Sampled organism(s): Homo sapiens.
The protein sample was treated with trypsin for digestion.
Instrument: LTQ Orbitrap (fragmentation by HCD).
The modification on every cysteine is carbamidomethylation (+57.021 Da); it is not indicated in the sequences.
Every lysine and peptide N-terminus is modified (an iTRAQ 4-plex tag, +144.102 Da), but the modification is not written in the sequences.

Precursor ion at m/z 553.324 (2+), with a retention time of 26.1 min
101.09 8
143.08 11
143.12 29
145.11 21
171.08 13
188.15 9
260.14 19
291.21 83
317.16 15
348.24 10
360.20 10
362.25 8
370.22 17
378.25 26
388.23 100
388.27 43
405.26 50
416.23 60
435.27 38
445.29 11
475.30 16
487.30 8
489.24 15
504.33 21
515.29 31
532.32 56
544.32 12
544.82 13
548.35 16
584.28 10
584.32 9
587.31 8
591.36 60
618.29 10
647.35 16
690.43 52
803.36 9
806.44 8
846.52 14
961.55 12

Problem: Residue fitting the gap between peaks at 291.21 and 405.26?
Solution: Measured gap 114.05 versus residue mass 114.04: a match to asparagine (N).

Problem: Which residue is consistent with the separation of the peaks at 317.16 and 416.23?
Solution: The two peaks differ by 99.07; this matches valine (V), residue mass 99.07.

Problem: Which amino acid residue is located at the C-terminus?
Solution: The residue is lysine (K).

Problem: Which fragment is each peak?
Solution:
y1 291.21
y2 405.26
y3 504.33
y4 591.36
y5 690.43
y7 846.52
b1 260.14
b2 317.16
b3 416.23
b4 515.29
y3-NH3 487.30
b5-H2O 584.32
a3 388.23
p-H2O++ 544.32
tag ion 145.11
p-H2O++ M+1 544.82

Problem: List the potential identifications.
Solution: DGVVSVNK
Match confidence: 0.99